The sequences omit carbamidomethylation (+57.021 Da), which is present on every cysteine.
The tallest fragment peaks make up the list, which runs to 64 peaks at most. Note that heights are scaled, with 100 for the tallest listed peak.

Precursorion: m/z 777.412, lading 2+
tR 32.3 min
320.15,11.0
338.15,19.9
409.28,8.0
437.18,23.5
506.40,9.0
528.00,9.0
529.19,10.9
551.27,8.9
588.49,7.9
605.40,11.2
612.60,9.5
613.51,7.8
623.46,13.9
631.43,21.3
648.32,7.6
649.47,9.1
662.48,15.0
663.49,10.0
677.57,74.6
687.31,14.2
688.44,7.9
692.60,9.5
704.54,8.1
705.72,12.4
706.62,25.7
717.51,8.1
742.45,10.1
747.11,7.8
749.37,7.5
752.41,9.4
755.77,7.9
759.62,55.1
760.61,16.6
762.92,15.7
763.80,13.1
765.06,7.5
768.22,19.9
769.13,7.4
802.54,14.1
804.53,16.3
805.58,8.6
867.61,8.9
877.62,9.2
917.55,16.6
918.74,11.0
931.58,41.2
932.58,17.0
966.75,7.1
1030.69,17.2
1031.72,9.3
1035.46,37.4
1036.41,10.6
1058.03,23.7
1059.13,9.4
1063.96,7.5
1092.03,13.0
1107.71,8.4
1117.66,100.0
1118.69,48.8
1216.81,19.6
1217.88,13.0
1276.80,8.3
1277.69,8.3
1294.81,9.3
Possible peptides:
  AEHVSVEDVNTIIK: 0.99
PTMs: none; Molecular formula: C67H112N18O24; Backbone bonds with an ion: 9 of 13; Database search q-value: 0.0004; From protein: Uncharacterized protein YqzD (yqzD, O32022); Position in protein: 97-110; Protein's organism: Bacillus subtilis; Precursor neutral mass: 1552.809 Da; Residues whose order the peaks leave open: A1-E2, N10-I12, I13-K14
Identified fragments: y10 1117.66; y12²⁺ 677.57; y10+i 1118.69; y8 931.58; b4 437.18; b3 338.15; y11 1216.81; y9 1030.69; y8+i 932.58; y6 687.31; y7 802.54; b6 623.46; y11+i 1217.88; b6-H2O 605.40; b3-H2O 320.15; b7 752.41; b12 1294.81; y9+i 1031.72; b5-H2O 506.40; b8 867.61; b12-H2O 1276.80; a4 409.28; y5 588.49; y6+i 688.44; b9 966.75

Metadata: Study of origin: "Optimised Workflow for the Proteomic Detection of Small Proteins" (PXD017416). The sample analysed here came from Bacillus subtilis subsp. subtilis str. 168. Sample conditions: strain: 168 trp+; material: cells (intracellular proteins); extract: Lys-C digest; method: LTQ Orbitrap Elite, CID. Fragmentation was carried out by CID. Fragment masses are of low resolution, good to about 0.5 m/z.